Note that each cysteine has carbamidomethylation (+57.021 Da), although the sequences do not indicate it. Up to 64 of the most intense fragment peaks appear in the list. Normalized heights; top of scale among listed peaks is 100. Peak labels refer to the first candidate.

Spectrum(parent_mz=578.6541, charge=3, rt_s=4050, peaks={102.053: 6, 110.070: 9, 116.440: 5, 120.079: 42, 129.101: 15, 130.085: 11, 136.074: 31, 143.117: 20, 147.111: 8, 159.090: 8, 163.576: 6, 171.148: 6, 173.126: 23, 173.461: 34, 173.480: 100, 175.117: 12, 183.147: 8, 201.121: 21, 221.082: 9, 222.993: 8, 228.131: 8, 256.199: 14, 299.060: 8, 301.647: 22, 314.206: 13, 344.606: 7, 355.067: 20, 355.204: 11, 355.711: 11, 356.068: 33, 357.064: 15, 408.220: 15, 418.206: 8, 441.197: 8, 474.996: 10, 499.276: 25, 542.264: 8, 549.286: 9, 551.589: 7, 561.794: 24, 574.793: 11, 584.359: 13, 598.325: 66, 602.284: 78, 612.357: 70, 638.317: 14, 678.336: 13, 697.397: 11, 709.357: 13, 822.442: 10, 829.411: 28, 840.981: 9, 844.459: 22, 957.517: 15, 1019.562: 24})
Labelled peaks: 102.053 E immonium | 159.090 W immonium | 175.117 y1 | 301.647 y5(2+) | 355.204 b6(2+) | 408.220 internal-PPVN | 499.276 b4 | 561.794 y10(2+) | 584.359 a5 | 602.284 y5 | 612.357 b5 | 829.411 y7 | 1019.562 b9
ID: RGWVIPPVNIPENSR
ID confidence: high
Modifications: none | Monoisotopic mass: 1732.9373 Da | Error: +1.8 ppm | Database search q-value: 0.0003 | Precursor neutral mass: 1732.940 Da | Order not shown by the fragments: R1-V4, P7-V8, P11-S14

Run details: This one is from Labeo rohita. Conditions of this sample: material: intestine tissue; treatment: vehicle (PBS injection); time: 48 hours post infection. Peptides were generated by digestion with trypsin. The fragmentation method was HCD, and the measurements were made on Orbitrap Fusion.